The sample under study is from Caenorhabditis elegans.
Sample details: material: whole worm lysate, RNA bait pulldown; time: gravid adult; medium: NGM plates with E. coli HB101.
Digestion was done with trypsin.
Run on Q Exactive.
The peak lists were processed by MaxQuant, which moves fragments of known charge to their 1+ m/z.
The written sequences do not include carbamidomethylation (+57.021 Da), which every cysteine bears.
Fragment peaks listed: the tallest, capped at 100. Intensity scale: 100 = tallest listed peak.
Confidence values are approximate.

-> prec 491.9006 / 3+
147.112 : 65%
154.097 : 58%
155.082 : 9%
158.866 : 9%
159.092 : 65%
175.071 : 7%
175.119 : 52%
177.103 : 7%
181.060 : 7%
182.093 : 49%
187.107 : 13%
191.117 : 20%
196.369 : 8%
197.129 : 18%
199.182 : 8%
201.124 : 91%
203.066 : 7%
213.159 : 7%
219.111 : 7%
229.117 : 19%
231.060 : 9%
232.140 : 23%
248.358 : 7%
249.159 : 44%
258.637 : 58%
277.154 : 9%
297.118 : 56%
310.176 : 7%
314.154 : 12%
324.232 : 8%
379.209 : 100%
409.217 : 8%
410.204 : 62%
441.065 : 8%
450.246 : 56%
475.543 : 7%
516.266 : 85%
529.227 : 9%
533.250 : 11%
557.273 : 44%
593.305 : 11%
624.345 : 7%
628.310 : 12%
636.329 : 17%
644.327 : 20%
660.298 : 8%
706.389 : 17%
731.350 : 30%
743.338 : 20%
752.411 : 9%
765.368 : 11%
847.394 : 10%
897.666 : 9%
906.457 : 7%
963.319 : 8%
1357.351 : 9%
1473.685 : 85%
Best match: QADIFAD[Dehydrated]SQHFGR
Conf.: 80%
Lower-ranked matches: QAD[Dehydrated]IFADSQHFGR [5%]
Protein match: Probable methylcrotonoyl-CoA carboxylase beta chain, mitochondrial (mccc-2, P34385); Location: 226-238; Species: Caenorhabditis elegans; Neutral mass: 1472.680 Da
Labelled peaks (top candidate):
- y1, 175.119
- b2-18, 182.093
- internal FA-28, 191.117
- internal DI-28, 201.124
- internal FA, 219.111
- internal DI, 229.117
- y2, 232.140
- y4^2+, 258.637
- b3-18, 297.118
- y5-17^2+, 314.154
- y3, 379.209
- b4-18, 410.204
- y4, 516.266
- b5-18, 557.273
- b6-18, 628.310
- y5, 644.327
- y6, 731.350
- b7, 743.338
- prec, 1473.685